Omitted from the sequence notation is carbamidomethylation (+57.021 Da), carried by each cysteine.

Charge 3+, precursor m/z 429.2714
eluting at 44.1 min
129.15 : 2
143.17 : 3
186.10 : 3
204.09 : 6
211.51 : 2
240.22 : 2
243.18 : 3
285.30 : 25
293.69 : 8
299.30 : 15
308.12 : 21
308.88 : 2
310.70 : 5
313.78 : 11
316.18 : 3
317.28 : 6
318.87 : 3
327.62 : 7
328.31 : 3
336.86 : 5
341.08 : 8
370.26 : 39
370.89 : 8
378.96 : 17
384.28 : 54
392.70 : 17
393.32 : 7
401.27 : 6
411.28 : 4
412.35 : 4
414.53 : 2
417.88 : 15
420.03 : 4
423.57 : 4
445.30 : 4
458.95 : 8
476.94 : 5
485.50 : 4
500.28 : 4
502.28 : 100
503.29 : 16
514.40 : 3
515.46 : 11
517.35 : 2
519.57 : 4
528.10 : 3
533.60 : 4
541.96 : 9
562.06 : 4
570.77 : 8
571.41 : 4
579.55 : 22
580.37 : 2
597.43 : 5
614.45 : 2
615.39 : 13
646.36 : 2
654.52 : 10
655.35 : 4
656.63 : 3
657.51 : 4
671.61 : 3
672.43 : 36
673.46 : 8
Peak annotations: 204.09 [y2], 308.12 [y6^2+ or b5^2+], 317.28 [y3], 370.26 [b3], 392.70 [b7^2+], 445.30 [y4], 458.95 [y9^2+], 502.28 [y5], 503.29 [y5 isotope], 515.46 [y10^2+], 541.96 [b10^2+], 579.55 [y11^2+], 614.45 [b5], 615.39 [y6], 672.43 [y7], 673.46 [y7 isotope]
Candidates, best first: {"KKLPFGIGQIGK": "99%"}
PTMs: none
Molecular formula: C61H104N16O14
Calculated mass: 1284.7918 Da
Intensity explained: 50%
Bonds covered: 9 of 11
Measured neutral mass: 1284.792 Da
Residues the ladder does not order: P4-F5, G11-K12

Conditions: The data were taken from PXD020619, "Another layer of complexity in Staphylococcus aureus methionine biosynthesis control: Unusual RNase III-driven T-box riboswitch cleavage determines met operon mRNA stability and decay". Origin (species): Staphylococcus aureus subsp. aureus str. Newman. Experimental condition: strain: Newman; material: cells; medium: chemically defined medium without methionine; treatment: methionine addition after methionine deprivation; dose: 10 mM methionine; time: 240 min after methionine addition; method: Orbitrap Elite, label-free. Cleavage enzyme: trypsin. Fragmentation by CID. Expect fragment mass errors of up to 0.5 m/z.